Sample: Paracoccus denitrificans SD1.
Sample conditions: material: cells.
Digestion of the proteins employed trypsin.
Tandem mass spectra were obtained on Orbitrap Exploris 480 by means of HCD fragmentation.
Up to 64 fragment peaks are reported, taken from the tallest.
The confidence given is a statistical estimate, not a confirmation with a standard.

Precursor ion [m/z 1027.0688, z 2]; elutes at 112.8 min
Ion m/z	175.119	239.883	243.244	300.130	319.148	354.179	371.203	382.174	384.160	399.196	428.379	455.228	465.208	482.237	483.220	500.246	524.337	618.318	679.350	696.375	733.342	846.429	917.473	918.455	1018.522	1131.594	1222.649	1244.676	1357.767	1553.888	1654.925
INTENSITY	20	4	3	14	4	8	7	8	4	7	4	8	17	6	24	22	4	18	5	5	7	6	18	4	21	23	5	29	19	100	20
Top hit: AGGNVTPVIILTALDQISDR
Match probability: 0.99
Chemical formula: C89H153N25O30
Precursor mass error: +0.7 ppm
Intensity explained: 86%
From protein: Two component transcriptional regulator, winged helix family (Pden_3284, A1B768)
Position in protein: 68-87
Protein's organism: Paracoccus denitrificans
Precursor neutral mass: 2052.123 Da
Assigned peaks:
| m/z | ion |
|---|---|
| 175.119 | y1+ +R |
| 618.318 | y5+ |
| 733.342 | y6+ +D |
| 846.429 | y7+ +L |
| 917.473 | y8+ +A |
| 1018.522 | y9+ +T |
| 1131.594 | y10+ +L |
| 1244.676 | y11+ +I |
| 1357.767 | y12+ +I |
| 1553.888 | y14+ +PV |
| 1654.925 | y15+ +T |
| 300.130 | b4+ |
| 399.196 | b5+ +V |
| 500.246 | b6+ +T |
| 696.375 | b8+ +PV |
| 382.174 | b5-NH3+ |
| 482.237 | b6-H2O+ |
| 483.220 | b6-NH3+ |
| 679.350 | b8-NH3+ |
| 371.203 | a5+ |